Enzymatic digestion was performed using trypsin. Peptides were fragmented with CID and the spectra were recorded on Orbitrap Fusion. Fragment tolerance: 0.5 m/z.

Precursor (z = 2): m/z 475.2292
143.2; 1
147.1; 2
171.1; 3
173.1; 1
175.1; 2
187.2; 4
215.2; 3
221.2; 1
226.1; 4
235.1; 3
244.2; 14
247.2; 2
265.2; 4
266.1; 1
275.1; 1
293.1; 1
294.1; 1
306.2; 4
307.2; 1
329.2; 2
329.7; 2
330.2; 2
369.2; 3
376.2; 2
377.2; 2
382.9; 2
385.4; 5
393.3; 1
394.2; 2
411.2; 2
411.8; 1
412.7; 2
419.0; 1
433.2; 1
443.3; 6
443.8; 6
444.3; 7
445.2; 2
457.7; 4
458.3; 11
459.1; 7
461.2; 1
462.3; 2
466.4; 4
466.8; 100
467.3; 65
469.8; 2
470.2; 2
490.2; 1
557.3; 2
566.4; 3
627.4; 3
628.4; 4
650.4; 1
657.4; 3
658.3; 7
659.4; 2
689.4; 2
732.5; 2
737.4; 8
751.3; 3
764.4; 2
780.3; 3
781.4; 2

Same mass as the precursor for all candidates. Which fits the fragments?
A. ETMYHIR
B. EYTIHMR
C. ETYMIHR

Candidate B, EYTIHMR. Ion types: b and y; matched: 2 for A, 8 for B and 3 for C.

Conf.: 0.95
Identified fragments: y1 175.1 | y2 306.2 | y3 443.3 | y5 657.4 | b3-H2O 376.2 | a2 265.2